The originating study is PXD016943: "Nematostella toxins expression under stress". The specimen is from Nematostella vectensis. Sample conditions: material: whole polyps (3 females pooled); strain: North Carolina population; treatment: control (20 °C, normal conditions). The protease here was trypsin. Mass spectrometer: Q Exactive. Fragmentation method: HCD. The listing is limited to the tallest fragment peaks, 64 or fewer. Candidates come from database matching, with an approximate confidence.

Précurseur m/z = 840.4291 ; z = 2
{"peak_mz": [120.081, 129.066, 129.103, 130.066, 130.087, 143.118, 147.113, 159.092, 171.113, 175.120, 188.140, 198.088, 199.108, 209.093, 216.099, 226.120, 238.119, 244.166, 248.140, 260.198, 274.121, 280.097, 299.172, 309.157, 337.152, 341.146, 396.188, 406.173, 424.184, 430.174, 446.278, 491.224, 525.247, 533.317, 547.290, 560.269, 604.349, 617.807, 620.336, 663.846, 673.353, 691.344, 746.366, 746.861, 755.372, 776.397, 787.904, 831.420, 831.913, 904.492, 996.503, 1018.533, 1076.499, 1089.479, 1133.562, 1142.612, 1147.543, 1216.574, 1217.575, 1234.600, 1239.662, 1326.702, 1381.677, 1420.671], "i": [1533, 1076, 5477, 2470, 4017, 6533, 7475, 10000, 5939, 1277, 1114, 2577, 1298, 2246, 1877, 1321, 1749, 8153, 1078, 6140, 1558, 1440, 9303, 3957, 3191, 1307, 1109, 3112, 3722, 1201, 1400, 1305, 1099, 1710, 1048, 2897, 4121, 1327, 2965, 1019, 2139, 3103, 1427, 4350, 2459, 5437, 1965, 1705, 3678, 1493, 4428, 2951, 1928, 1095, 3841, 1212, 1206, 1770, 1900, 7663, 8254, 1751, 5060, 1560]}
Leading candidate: GLQFTDNKGDASWLK 99%
PTMs: none | Formula: C75H114N20O24 | Precursor error: +7.2 ppm | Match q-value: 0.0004 | From protein: FERM domain-containing protein (NEMVEDRAFT_v1g247943, A7SXF9) | Measured neutral mass: 1678.844 Da | Peptide ends: one end was not made by the enzyme | Order not shown by the fragments: G1-L2, G9-D10
Annotation: 120.08: immonium F; 129.10: y1-H2O; 130.09: y1-NH3; 143.12: a2; 147.11: y1; 159.09: immonium W; 171.11: b2; 260.20: y2; 274.12: SW internal; 299.17: b3; 446.28: y3; 547.29: b5; 604.35: y5; 617.81: y11²⁺; 691.34: y12²⁺; 746.37: y13-H2O²⁺; 746.86: y13-NH3²⁺; 755.37: y13²⁺; 776.40: y7; 831.42: prec-H2O²⁺; 831.91: prec-NH3²⁺; 904.49: y8; 1018.53: y9; 1076.50: b10; 1133.56: y10; 1147.54: b11; 1216.57: b12-H2O; 1217.58: y11-NH3; 1234.60: y11; 1381.68: y12